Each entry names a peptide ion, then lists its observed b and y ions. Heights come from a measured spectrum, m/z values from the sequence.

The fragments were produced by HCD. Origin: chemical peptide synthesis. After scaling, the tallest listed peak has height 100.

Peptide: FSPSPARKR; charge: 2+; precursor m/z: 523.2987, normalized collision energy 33
175.119 ... 47 (y1)
235.108 ... 12 (b2)
314.206 ... 12 (y5 2+)
406.248 ... 100 (y7 2+)
449.764 ... 41 (y8 2+)
627.405 ... 12 (y5)
811.490 ... 24 (y7)
871.478 ... 29 (b8)

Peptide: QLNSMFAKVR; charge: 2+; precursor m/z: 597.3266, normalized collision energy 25
175.119 ... 16 (y1)
242.150 ... 33 (b2)
274.187 ... 13 (y2)
356.193 ... 11 (b3)
402.282 ... 11 (y3)
419.734 ... 3 (y7 2+)
443.225 ... 4 (b4)
473.319 ... 17 (y4)
476.755 ... 22 (y8 2+)
533.297 ... 21 (y9 2+)
574.265 ... 3 (b5)
620.388 ... 40 (y5)
751.428 ... 20 (y6)
838.460 ... 29 (y7)
952.503 ... 100 (y8)
1019.534 ... 4 (b9)
1065.587 ... 5 (y9)

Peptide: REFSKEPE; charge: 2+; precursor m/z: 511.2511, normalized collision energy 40
148.060 ... 8 (y1)
245.113 ... 100 (y2)
286.151 ... 4 (b2)
389.198 ... 8 (b6 2+)
433.219 ... 5 (b3)
437.725 ... 3 (b7 2+)
520.251 ... 17 (b4)
648.346 ... 33 (b5)
777.389 ... 28 (b6)

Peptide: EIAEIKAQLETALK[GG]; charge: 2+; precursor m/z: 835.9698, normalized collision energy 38
243.134 ... 23 (b2)
261.156 ... 100 (y1)
314.171 ... 22 (b3)
374.240 ... 45 (y2)
443.214 ... 30 (b4)
445.277 ... 7 (y3)
546.325 ... 3 (y4)
556.298 ... 7 (b5)
675.367 ... 1 (y5)
684.393 ... 3 (b6)
755.430 ... 10 (b7)
788.451 ... 1 (y6)
883.488 ... 9 (b8)
996.572 ... 3 (b9)
1115.642 ... 2 (y9)
1125.615 ... 1 (b10)

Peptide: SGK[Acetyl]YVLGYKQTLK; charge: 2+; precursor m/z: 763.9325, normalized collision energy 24
147.113 ... 14 (y1)
260.197 ... 8 (y2)
315.166 ... 87 (b3)
361.245 ... 7 (y3)
478.230 ... 50 (b4)
577.298 ... 49 (b5)
606.853 ... 11 (y10 2+)
690.382 ... 28 (b6)
691.906 ... 23 (y11 2+)
780.461 ... 11 (y6)
837.483 ... 100 (y7)
950.567 ... 100 (y8)
1049.635 ... 59 (y9)
1212.699 ... 55 (y10)
1267.668 ... 12 (b11)
1380.752 ... 14 (b12)

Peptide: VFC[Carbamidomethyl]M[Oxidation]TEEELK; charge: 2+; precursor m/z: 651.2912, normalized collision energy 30
147.113 ... 19 (y1)
247.144 ... 33 (b2)
260.197 ... 22 (y2)
389.239 ... 9 (y3)
407.175 ... 13 (b3)
518.282 ... 14 (y4)
528.223 ... 86 (y8 2+)
554.210 ... 3 (b4)
601.757 ... 63 (y9 2+)
647.325 ... 16 (y5)
748.372 ... 46 (y6)
895.408 ... 51 (y7)
913.343 ... 2 (b7)
1055.438 ... 100 (y8)
1202.507 ... 15 (y9)

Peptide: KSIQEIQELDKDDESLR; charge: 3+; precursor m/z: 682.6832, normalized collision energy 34
175.119 ... 45 (y1)
216.134 ... 20 (b2)
288.203 ... 8 (y2)
293.663 ... 3 (b5 2+)
329.218 ... 12 (b3)
350.205 ... 2 (b6 2+)
375.235 ... 33 (y3)
414.235 ... 2 (b7 2+)
431.717 ... 32 (y7 2+)
457.277 ... 8 (b4)
478.756 ... 3 (b8 2+)
489.230 ... 15 (y8 2+)
504.278 ... 68 (y4)
545.772 ... 15 (y9 2+)
586.320 ... 28 (b5)
610.294 ... 12 (y10 2+)
619.305 ... 67 (y5)
674.323 ... 18 (y11 2+)
699.404 ... 35 (b6)
714.372 ... 5 (b12 2+)
730.865 ... 23 (y12 2+)
734.332 ... 100 (y6)
771.886 ... 3 (b13 2+)
795.386 ... 20 (y13 2+)
827.462 ... 17 (b7)
859.416 ... 22 (y14 2+)
862.427 ... 67 (y7)
915.958 ... 17 (y15 2+)
956.505 ... 17 (b8)
959.474 ... 35 (y16 2+)
977.453 ... 75 (y8)
1069.589 ... 2 (b9)
1090.537 ... 35 (y9)
1184.616 ... 5 (b10)
1219.580 ... 27 (y10)
1347.639 ... 13 (y11)
1460.723 ... 3 (y12)

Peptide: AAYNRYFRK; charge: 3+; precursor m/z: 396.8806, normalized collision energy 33
143.081 ... 15 (b2)
147.113 ... 6 (y1)
303.214 ... 3 (y2)
385.227 ... 3 (y5 2+)
442.248 ... 19 (y6 2+)
450.282 ... 6 (y3)
523.780 ... 100 (y7 2+)
559.299 ... 85 (y8 2+)
613.346 ... 16 (y4)

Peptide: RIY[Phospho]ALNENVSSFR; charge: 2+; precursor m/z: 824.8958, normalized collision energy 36
175.119 ... 100 (y1)
270.192 ... 18 (b2)
322.187 ... 23 (y2)
406.197 ... 3 (b6 2+)
409.219 ... 22 (y3)
470.718 ... 13 (b7 2+)
496.251 ... 46 (y4)
513.222 ... 10 (b3)
527.740 ... 9 (b8 2+)
577.274 ... 12 (b9 2+)
584.259 ... 25 (b4)
595.320 ... 21 (y5)
620.790 ... 2 (b10 2+)
697.343 ... 43 (b5)
709.363 ... 55 (y6)
811.386 ... 52 (b6)
838.405 ... 22 (y7)
940.429 ... 50 (b7)
952.448 ... 31 (y8)
1054.472 ... 60 (b8)
1065.532 ... 20 (y9)
1136.569 ... 29 (y10)
1153.540 ... 25 (b9)
1240.572 ... 2 (b10)
1327.604 ... 2 (b11)
1379.599 ... 22 (y11)
1474.673 ... 6 (b12)
1492.683 ... 21 (y12)

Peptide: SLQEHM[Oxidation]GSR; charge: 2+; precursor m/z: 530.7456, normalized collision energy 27
175.119 ... 34 (y1)
201.123 ... 49 (b2)
302.137 ... 7 (y5 2+)
319.172 ... 24 (y3)
329.182 ... 30 (b3)
430.688 ... 100 (y7 2+)
458.225 ... 17 (b4)
466.208 ... 39 (y4)
487.230 ... 36 (y8 2+)
595.283 ... 21 (b5)
603.267 ... 61 (y5)
732.309 ... 72 (y6)
860.368 ... 78 (y7)
886.372 ... 23 (b8)